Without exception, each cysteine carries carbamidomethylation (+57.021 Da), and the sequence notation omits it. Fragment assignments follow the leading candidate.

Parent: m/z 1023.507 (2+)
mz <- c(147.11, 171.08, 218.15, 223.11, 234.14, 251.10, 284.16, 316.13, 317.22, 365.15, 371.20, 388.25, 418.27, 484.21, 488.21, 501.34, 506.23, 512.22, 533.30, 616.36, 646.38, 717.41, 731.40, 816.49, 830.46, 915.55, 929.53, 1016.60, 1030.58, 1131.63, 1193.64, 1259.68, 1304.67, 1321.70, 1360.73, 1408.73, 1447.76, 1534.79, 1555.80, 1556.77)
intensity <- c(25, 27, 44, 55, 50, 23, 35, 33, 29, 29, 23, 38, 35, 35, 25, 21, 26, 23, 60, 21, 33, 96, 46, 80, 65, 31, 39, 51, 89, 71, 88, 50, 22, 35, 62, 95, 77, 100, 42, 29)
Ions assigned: y1 147.11 | y2 234.14 | y4 418.27 | y5 533.30 | y6 646.38 | y7 717.41 | y8 816.49 | y9 915.55 | y10 1016.60 | y11 1131.63 | y12 1259.68 | y13 1360.73 | y14 1447.76 | y15 1534.79 | b2 251.10 | b4 365.15 | b5 512.22 | a2 223.11 | internal-ALDA 371.20
Match: SYGGFSSTQDTVVALDALSK
Confidence: 99%
Theoretical neutral mass: 2044.9953 Da | Share of listed intensity explained: 52% | Backbone bonds with an ion: 16 of 19 | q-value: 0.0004 | Termini: one end was not made by the enzyme

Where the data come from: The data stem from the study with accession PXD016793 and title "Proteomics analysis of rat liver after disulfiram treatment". The biological material was derived from Rattus norvegicus. The sample: strain: Sprague-Dawley; material: liver; treatment: none (standard diet alone); dose: 0 mg/kg body weight; medium: standard diet; time: 12 weeks. The digest was prepared with trypsin. Setup: Q Exactive, HCD.